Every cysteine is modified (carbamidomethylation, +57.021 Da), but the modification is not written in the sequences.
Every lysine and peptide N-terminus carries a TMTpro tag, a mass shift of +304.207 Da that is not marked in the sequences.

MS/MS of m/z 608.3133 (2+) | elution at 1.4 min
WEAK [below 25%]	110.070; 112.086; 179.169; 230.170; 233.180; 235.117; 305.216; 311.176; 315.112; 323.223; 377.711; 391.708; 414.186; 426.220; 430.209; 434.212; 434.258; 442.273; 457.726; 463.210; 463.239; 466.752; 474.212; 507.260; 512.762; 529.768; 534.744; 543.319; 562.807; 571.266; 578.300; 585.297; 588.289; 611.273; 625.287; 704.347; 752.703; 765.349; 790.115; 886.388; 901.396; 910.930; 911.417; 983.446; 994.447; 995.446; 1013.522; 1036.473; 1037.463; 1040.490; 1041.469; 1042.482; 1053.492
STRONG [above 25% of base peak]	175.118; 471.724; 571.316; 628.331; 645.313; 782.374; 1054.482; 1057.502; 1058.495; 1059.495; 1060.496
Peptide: EHGPGCVR (confidence 98%)
Modifications: only the fixed ones; Calculated mass: 1214.6151 Da; Matched intensity: 37%; Cleavages seen: 6 of 7; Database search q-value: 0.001; Taxon: Homo sapiens
Identified fragments:
- 782.374: y7+
- 175.118: y1+
- 645.313: y6+
- 471.724: b6++
- 628.331: b3+
- 571.316: b2+
- 434.258: b1+
- 588.289: y5+
- 110.070: immonium H
- 765.349: y7-NH3+
- 571.266: y5-NH3+
- 543.319: a2+
- 391.708: b5++
- 305.216: whole tag
- 112.086: immonium R-NH3
- 474.212: y4-NH3+
- 434.212: y3+
- 315.112: internal-PGC

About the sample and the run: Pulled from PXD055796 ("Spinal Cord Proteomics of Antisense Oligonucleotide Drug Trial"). The sample was taken from Homo sapiens. Sample details: run type: fraction series; material: spinal cord tissue; extract: high-pH reversed-phase peptide fraction; fraction: 43. For digestion, trypsin was used. Instrument: Orbitrap Astral; fragmentation: HCD.